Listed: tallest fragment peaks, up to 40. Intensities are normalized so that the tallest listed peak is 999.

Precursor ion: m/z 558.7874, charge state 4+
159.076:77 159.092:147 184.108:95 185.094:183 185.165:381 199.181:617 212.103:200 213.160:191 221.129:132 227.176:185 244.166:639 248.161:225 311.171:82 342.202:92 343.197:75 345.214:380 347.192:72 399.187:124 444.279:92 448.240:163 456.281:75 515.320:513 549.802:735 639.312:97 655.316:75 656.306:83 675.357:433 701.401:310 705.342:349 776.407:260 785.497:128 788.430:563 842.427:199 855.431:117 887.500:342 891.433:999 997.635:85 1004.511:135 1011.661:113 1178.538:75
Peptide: KDVIEQEIVSEEVNEKDTK
Match confidence: fairly confident
Alternatives: none
Formula: C94H158N24O38
Intensity explained: 8%
Backbone bonds with an ion: 6 of 18
Residues whose order the peaks leave open: K1-V3, E5-E7, S10-D17, T18-K19
Fragment annotation:
159.076 77 none
159.092 147 none
184.108 95 none
185.094 183 none
185.165 381 none
199.181 617 none
212.103 200 none
213.160 191 none
221.129 132 none
227.176 185 none
244.166 639 none
248.161 225 y2
311.171 82 none
342.202 92 none
343.197 75 b3
345.214 380 none
347.192 72 none
399.187 124 none
444.279 92 none
448.240 163 none
456.281 75 b4
515.320 513 none
549.802 735 none
639.312 97 y11++
655.316 75 none
656.306 83 none
675.357 433 none
701.401 310 none
705.342 349 none
776.407 260 none
785.497 128 none
788.430 563 none
842.427 199 b7
855.431 117 none
887.500 342 none
891.433 999 none
997.635 85 none
1004.511 135 none
1011.661 113 none
1178.538 75 y10
Probable second peptide in the scan: QTVSWAVTPK, 2+, precursor 558.81. Ions: y2 244.166, y3 345.214, y4 444.279, y5 515.320, y6 701.401, y7 788.430, y8 887.500

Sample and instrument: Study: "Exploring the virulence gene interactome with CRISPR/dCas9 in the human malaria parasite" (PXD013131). The sample derives from Plasmodium falciparum 3D7. The sample: strain: 3D7. Digestion enzyme: trypsin. Mass spectrometer Q Exactive HF-X, fragmentation HCD.